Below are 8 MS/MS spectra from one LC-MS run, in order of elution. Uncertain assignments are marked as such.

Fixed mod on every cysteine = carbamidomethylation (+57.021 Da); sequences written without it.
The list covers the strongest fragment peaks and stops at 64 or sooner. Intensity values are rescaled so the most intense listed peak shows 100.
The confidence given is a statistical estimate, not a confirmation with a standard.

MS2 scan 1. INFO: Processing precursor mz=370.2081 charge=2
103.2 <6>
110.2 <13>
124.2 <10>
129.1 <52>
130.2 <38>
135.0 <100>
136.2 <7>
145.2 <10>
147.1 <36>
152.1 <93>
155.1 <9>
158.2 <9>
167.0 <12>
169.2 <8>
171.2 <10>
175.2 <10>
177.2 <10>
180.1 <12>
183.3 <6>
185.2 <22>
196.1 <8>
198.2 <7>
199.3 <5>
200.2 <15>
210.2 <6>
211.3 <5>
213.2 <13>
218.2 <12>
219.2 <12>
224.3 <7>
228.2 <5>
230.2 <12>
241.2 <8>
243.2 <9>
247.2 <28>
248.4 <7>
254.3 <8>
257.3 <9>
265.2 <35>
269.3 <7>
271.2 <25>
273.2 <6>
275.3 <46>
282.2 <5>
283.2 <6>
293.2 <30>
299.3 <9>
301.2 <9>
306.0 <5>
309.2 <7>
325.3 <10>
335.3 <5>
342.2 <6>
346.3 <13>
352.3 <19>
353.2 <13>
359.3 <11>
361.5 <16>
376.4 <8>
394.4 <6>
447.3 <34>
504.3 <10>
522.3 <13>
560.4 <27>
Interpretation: [+42.0106]-HITAGAK
How sure: fairly confident
Elemental formula: C32H54N10O10; Calculated mass: 738.4024 Da; Backbone bonds with an ion: 6 of 6
Peak labels:
m/z 110.2: Imm-H
m/z 129.1: y1-18
m/z 147.1: y1
m/z 152.1: a1
m/z 180.1: b1
m/z 200.2: y2-18
m/z 218.2: y2
m/z 265.2: a2
m/z 275.3: y3
m/z 293.2: b2
m/z 346.3: y4
m/z 361.5: p-18(2+)
m/z 394.4: b3
m/z 447.3: y5
m/z 504.3: b5-18
m/z 522.3: b5
m/z 560.4: y6

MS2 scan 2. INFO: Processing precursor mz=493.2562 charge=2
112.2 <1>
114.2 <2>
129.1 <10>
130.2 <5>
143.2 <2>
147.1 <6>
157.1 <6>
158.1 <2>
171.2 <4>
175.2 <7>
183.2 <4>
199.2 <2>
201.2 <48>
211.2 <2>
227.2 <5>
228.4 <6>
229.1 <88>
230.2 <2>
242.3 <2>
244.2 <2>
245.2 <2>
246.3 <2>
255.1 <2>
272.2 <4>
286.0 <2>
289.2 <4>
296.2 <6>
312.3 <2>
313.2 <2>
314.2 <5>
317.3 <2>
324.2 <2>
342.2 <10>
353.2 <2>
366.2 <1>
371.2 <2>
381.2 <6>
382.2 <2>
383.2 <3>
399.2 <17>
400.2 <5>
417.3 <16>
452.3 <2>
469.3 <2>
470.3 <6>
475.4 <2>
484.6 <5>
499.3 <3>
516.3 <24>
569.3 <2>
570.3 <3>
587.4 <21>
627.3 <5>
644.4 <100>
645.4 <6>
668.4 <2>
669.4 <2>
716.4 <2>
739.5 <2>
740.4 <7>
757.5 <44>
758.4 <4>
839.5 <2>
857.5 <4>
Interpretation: [+26.0157]-SDLGAVQNR
How sure: leaning
Peak labels:
m/z 157.1: y1-18
m/z 175.2: y1
m/z 201.2: a2
m/z 229.1: b2
m/z 272.2: y2-17
m/z 289.2: y2
m/z 314.2: a3
m/z 342.2: b3
m/z 381.2: b4-18
m/z 382.2: b4-18+i
m/z 399.2: b4 or y3-18
m/z 417.3: y3
m/z 470.3: b5
m/z 499.3: y4-17
m/z 516.3: y4
m/z 570.3: y5-17
m/z 587.4: y5
m/z 627.3: y6-17
m/z 644.4: y6
m/z 645.4: y6+i
m/z 669.4: a7
m/z 740.4: y7-17
m/z 757.5: y7
m/z 758.4: y7+i

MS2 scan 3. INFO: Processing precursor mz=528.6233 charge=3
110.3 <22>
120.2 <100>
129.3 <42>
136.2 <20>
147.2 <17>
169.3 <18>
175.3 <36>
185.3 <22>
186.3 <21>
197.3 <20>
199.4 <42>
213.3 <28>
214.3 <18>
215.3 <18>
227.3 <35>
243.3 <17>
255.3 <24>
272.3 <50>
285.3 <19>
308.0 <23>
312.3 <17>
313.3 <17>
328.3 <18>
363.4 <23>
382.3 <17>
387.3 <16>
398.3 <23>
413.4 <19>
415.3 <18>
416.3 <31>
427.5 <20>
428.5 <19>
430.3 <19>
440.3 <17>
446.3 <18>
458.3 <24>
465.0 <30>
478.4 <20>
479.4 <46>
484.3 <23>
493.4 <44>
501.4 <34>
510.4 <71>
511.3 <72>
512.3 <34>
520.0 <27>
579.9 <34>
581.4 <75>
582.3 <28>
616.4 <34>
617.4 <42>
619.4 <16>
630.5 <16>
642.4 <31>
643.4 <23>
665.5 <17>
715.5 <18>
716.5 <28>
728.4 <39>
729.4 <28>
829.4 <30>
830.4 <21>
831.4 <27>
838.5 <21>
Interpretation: KVW[+31.9898]PVLTFAFTSR
How sure: tentative
Alternatives: KVW[+31.9898]PVITFAFTSR (tentative)
Peak labels (best match):
m/z 120.2: Imm-F
m/z 175.3: y1
m/z 272.3: b4(2+)
m/z 363.4: y3
m/z 415.3: y7(2+)
m/z 446.3: b3
m/z 510.4: y4
m/z 581.4: y5
m/z 582.3: y5+i
m/z 642.4: b5
m/z 728.4: y6 or y12(2+)
m/z 829.4: y7
m/z 838.5: b7-18

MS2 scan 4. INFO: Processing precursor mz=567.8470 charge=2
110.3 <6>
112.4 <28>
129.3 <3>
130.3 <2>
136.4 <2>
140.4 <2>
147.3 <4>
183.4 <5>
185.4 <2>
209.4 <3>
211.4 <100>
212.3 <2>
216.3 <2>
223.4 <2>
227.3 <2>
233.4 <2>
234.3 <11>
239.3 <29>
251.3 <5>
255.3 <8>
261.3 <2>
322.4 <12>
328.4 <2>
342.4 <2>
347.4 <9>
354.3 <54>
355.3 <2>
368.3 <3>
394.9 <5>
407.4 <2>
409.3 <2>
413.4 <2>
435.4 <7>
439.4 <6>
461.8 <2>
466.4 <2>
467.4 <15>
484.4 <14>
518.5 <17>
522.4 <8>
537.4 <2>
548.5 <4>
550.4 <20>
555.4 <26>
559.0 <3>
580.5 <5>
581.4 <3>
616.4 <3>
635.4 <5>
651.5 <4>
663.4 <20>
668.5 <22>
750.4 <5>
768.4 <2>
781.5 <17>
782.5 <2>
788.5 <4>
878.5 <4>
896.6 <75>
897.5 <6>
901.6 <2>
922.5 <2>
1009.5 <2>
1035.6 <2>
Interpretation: [+26.0157]-VLDLIAHISK
How sure: leaning
Peak labels:
m/z 147.3: y1
m/z 211.4: a2
m/z 234.3: y2
m/z 239.3: b2
m/z 347.4: y3
m/z 354.3: b3
m/z 355.3: b3+i
m/z 439.4: a4
m/z 467.4: b4
m/z 484.4: y4
m/z 537.4: y5-18
m/z 555.4: y5
m/z 559.0: p-18(2+)
m/z 580.5: b5
m/z 581.4: b5+i
m/z 668.5: y6
m/z 781.5: y7
m/z 782.5: y7+i
m/z 788.5: b7
m/z 878.5: y8-18
m/z 896.6: y8
m/z 897.5: y8+i

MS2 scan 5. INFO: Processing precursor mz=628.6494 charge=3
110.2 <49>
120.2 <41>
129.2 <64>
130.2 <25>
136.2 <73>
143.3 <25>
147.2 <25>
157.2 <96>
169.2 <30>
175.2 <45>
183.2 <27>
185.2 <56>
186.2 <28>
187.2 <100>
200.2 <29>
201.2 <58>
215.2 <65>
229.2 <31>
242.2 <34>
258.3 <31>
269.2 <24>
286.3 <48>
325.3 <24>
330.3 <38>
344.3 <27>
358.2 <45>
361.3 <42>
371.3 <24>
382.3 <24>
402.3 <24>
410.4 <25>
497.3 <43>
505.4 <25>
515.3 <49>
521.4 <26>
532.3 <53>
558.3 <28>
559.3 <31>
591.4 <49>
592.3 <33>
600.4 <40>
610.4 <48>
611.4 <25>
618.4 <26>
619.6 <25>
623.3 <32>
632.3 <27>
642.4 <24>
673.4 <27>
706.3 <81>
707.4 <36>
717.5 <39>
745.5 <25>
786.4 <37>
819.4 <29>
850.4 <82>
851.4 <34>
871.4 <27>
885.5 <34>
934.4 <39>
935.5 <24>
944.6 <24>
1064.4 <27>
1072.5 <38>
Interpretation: KGPFSLYGVDIDTEWR via the M+1 peak
How sure: confident
Elemental formula: C87H127N21O26; Calculated mass: 1881.9261 Da; Backbone bonds with an ion: 7 of 15
Peak labels:
m/z 120.2: Imm-F
m/z 136.2: Imm-Y
m/z 169.2: b2-17
m/z 175.2: y1
m/z 344.3: y2-17
m/z 361.3: y2
m/z 402.3: a4
m/z 410.4: y6(2+)
m/z 591.4: y4
m/z 618.4: y10-18(2+)
m/z 706.3: y5
m/z 707.4: y5+i
m/z 819.4: y6
m/z 850.4: b8
m/z 851.4: b8+i
m/z 934.4: y7
m/z 935.5: y7+i
m/z 1064.4: b10

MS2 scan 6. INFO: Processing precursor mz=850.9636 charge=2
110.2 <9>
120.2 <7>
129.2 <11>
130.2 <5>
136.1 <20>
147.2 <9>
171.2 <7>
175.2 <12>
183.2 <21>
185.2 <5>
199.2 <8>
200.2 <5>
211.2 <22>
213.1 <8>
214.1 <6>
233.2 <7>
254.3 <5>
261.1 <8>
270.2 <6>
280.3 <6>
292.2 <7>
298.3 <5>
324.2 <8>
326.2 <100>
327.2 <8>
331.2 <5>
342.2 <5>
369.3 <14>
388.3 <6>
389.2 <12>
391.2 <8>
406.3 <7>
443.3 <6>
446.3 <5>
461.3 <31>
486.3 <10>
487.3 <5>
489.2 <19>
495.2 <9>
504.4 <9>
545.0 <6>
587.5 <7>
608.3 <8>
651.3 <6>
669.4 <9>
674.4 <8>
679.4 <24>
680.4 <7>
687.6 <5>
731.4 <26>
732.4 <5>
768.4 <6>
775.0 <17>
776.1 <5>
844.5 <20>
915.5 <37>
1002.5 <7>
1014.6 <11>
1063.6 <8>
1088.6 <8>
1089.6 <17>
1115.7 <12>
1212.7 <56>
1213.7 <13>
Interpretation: [+26.0157]-LADYPTVAIGGISLER
How sure: fairly confident
Calculated mass: 1699.9145 Da; Backbone bonds with an ion: 11 of 15
Peak labels:
m/z 136.1: Imm-Y
m/z 175.2: y1
m/z 183.2: a2
m/z 211.2: b2
m/z 298.3: a3
m/z 326.2: b3
m/z 461.3: a4
m/z 486.3: y4-18
m/z 489.2: b4
m/z 504.4: y4
m/z 669.4: b6-18
m/z 674.4: y6
m/z 679.4: y13-18(2+)
m/z 731.4: y7
m/z 732.4: y7+i
m/z 768.4: b7-18
m/z 844.5: y8
m/z 915.5: y9
m/z 1014.6: y10
m/z 1115.7: y11
m/z 1212.7: y12
m/z 1213.7: y12+i

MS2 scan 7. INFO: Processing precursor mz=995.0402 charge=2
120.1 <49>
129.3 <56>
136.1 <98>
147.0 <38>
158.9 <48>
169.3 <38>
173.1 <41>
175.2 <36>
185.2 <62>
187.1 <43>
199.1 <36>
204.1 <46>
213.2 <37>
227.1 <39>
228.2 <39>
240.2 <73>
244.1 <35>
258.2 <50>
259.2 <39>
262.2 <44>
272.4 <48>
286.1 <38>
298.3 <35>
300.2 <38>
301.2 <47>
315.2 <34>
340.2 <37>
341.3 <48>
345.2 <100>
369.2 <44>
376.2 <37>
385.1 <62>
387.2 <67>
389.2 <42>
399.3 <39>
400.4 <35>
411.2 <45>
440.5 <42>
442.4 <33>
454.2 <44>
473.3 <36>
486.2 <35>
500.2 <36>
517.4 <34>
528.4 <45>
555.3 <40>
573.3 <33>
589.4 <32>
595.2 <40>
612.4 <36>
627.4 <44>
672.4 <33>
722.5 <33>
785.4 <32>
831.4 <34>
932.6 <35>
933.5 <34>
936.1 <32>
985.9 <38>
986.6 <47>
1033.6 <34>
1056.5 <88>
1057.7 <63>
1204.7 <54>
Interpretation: EKEVWLFPAEIESLIGK via the M+1 peak
How sure: confident
Elemental formula: C94H146N20O27; Calculated mass: 1987.0666 Da; Backbone bonds with an ion: 9 of 16
Peak labels:
m/z 120.1: Imm-F
m/z 147.0: y1
m/z 158.9: Imm-W
m/z 204.1: y2
m/z 258.2: b2
m/z 369.2: b3-18
m/z 387.2: b3
m/z 486.2: b4
m/z 517.4: y5
m/z 672.4: b5
m/z 785.4: b6
m/z 932.6: b7
m/z 985.9: p-18(2+)
m/z 1056.5: y10
m/z 1057.7: y10+i

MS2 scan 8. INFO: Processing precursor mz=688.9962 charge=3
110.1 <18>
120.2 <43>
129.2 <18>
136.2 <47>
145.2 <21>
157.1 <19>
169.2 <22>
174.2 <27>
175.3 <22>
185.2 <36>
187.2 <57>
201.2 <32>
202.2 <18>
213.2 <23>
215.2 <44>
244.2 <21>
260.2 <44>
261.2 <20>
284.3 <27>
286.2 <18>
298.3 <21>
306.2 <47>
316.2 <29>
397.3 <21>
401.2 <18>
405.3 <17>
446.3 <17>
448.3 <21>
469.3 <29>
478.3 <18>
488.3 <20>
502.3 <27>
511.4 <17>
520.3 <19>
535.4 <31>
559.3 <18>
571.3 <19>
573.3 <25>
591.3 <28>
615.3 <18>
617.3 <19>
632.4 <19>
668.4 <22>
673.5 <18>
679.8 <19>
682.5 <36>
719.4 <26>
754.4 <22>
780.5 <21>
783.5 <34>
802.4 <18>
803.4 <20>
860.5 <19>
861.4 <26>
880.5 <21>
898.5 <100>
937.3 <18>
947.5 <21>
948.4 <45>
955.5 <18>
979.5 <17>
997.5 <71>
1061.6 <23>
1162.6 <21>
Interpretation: SW[+31.9898]VDAYNSLVDTFSSLTK
How sure: fairly confident
Elemental formula: C92H137N21O33; Calculated mass: 2063.9688 Da; Backbone bonds with an ion: 12 of 17
Peak labels:
m/z 120.2: Imm-F
m/z 136.2: Imm-Y
m/z 306.2: b2
m/z 405.3: b3
m/z 448.3: y4
m/z 502.3: b4-18
m/z 520.3: b4
m/z 535.4: y5
m/z 573.3: b5-18
m/z 591.3: b5
m/z 682.5: y6
m/z 754.4: b6
m/z 783.5: y7
m/z 880.5: y16(2+) or y8-18
m/z 898.5: y8
m/z 937.3: b8-18
m/z 955.5: b8
m/z 979.5: y9-18
m/z 997.5: y9

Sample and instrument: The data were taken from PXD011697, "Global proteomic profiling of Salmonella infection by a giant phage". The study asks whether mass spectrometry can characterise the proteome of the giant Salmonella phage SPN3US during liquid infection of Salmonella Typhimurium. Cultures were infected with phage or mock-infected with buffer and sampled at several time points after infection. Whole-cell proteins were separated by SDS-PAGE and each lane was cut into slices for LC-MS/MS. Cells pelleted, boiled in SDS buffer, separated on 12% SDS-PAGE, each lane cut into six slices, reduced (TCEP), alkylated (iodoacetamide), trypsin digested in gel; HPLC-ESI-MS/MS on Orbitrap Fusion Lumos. Sample details: organism: Salmonella enterica serovar Typhimurium; material: cells; medium: M9CA medium with glucose. Digestion of the proteins employed trypsin. Measured on Orbitrap Fusion Lumos. Fragment masses are of low resolution, good to about 0.5 m/z.